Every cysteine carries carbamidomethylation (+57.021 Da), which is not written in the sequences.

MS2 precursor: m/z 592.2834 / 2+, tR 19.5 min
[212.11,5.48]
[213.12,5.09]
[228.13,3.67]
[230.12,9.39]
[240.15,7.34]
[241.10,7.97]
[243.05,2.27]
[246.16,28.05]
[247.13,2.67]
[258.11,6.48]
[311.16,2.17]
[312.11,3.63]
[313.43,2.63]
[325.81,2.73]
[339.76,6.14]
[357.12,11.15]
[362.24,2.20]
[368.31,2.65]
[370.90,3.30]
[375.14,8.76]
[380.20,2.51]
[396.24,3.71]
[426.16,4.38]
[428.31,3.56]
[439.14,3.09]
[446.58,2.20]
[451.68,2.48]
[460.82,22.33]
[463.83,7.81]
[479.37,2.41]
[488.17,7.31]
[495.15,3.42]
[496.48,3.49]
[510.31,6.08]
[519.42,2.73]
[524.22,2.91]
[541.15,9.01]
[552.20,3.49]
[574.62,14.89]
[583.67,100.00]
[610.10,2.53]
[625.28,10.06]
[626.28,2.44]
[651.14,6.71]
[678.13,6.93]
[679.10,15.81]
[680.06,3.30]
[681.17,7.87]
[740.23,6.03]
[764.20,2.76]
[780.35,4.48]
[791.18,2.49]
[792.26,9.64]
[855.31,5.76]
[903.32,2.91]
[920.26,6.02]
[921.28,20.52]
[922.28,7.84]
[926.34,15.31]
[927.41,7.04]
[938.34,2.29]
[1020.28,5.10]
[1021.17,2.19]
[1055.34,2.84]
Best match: QEADDHIEVK [0.99]
Modified residues: none
Calculated monoisotopic mass: 1182.5517 Da
Error: +0.5 ppm
Explained intensity: 73%
Backbone bonds with an ion: 8 of 9
From protein: Uncharacterized aromatic compound monooxygenase YhjG (yhjG, O07561)
Residues: 431-440
Measured neutral mass: 1182.552 Da
Order not shown by the fragments: V9-K10
Fragment ions: 228.13 is y2-H2O, 230.12 is a2, 241.10 is b2-NH3, 246.16 is y2, 258.11 is b2, 311.16 is b3-H2O, 312.11 is b3-NH3, 357.12 is y3-H2O, 375.14 is y3, 426.16 is b4-H2O, 460.82 is b8-H2O++, 488.17 is y4, 541.15 is b5-H2O, 583.67 is parent-H2O++, 625.28 is y5, 626.28 is y5 isotope, 678.13 is b6-H2O, 679.10 is b6-NH3, 680.06 is b6-NH3 isotope, 740.23 is y6, 791.18 is b7-H2O, 792.26 is b7-NH3, 855.31 is y7, 920.26 is b8-H2O, 921.28 is b8-NH3, 922.28 is b8-NH3 isotope, 926.34 is y8, 927.41 is y8 isotope, 938.34 is b8, 1020.28 is b9-NH3, 1021.17 is b9-NH3 isotope, 1055.34 is y9

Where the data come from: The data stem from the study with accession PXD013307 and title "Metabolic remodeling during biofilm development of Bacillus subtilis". Material from Bacillus subtilis subsp. subtilis NCIB 3610 = ATCC 6051 = DSM 10 was analysed. Sample details: strain: NCIB 3610; material: pellicle biofilm cells; time: 28 h. The protease here was trypsin. MS/MS fragmentation: HCD. The fragment scans are low resolution (about ±0.5 m/z).